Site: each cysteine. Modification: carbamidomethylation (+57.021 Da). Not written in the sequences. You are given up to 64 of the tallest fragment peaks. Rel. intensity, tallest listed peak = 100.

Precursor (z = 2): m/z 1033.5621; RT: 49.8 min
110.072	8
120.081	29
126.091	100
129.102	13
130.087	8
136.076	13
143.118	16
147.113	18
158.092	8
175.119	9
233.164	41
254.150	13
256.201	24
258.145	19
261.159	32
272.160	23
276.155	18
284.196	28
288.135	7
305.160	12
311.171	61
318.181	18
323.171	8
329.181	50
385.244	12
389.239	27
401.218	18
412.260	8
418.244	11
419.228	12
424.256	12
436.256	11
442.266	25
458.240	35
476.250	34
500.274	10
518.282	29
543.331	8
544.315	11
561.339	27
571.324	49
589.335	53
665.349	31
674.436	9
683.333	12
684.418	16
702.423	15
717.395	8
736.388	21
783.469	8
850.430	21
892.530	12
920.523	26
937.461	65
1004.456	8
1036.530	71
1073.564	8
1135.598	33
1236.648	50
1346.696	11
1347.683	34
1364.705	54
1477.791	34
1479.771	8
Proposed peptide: IFGTK[Acetyl]IQTVVSNAFELEK [0.99]
Modified residues: acetylation on K5 | Elemental formula: C95H152N22O29 | Matched intensity: 82% | Species: Streptomyces coelicolor | Order not fixed by the main ion series: I1-F2
Peak labels: {"120.081": "imm(F)", "126.091": "imm(K(ac)-NH3)", "129.102": "y1-H2O", "130.087": "y1-NH3", "143.118": "imm(K(ac))", "147.113": "y1", "233.164": "a2", "254.150": "int. TK[Acetyl]-H2O", "256.201": "int. K[Acetyl]I-CO", "258.145": "y2-H2O", "261.159": "b2", "272.160": "int. TK[Acetyl]", "276.155": "y2", "284.196": "int. K[Acetyl]I", "311.171": "int. GTK[Acetyl]-H2O", "318.181": "b3", "329.181": "int. GTK[Acetyl]", "385.244": "int. TK[Acetyl]I", "389.239": "y3", "401.218": "b4-H2O", "419.228": "b4", "442.266": "int. GTK[Acetyl]I", "476.250": "int. FGTK[Acetyl]", "500.274": "y4-H2O", "518.282": "y4", "561.339": "a5", "571.324": "b5-H2O", "589.335": "b5", "665.349": "y5", "702.423": "b6", "736.388": "y6", "850.430": "y7", "937.461": "y8", "1036.530": "y9", "1135.598": "y10", "1236.648": "y11", "1346.696": "y12-H2O", "1347.683": "y12-NH3", "1364.705": "y12", "1477.791": "y13"}

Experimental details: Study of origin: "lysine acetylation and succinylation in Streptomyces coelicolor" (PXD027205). organism=Streptomyces coelicolor. Experimental condition: strain: M145; material: mycelium cells; medium: TSB with 50 mM glucose; time: log phase, 2 days. Protease: trypsin. Mass spectrometer: Q Exactive HF-X. Fragmentation method: HCD.